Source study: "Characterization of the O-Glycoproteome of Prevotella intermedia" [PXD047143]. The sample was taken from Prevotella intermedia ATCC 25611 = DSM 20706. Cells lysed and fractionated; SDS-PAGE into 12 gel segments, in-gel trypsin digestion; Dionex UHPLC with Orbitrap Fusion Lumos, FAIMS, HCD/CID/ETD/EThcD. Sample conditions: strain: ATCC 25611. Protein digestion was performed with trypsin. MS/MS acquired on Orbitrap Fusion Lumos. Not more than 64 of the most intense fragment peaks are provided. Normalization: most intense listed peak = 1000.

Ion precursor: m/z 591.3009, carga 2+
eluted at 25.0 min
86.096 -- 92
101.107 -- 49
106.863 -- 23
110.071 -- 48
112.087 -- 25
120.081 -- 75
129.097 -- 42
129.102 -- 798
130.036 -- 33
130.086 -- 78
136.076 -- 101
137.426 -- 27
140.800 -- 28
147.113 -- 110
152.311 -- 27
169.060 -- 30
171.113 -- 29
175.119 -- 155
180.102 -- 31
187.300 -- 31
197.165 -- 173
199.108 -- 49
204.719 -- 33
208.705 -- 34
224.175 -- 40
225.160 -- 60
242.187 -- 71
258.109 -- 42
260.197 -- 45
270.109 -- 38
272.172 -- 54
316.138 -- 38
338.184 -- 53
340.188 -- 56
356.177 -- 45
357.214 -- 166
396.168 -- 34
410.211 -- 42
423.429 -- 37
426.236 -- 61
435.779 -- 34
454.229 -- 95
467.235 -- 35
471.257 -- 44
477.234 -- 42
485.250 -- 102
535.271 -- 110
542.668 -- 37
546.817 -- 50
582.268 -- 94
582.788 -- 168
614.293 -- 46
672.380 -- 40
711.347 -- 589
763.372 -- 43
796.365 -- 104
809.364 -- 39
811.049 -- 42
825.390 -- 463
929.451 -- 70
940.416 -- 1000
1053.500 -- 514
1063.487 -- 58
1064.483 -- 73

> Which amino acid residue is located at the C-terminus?
Arginine, R.

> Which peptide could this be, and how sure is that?
KIDNPEFYR, 0.99

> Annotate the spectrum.
86.10 imm(L/I)
101.11 a1
112.09 imm(R-NH3)
120.08 imm(F)
136.08 imm(Y)
175.12 y1
224.18 b2-H2O
225.16 b2-NH3
242.19 b2
338.18 y2
340.19 b3-NH3
356.18 y5^2+
357.21 b3
454.23 b4-NH3
471.26 b4
485.25 y3
582.79 parent-NH3^2+
614.29 y4
711.35 y5
825.39 y6
940.42 y7
1053.50 y8

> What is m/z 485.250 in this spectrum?
The signal at m/z 485.250 corresponds to y3, namely the last 3 residues (FYR), charge 1+.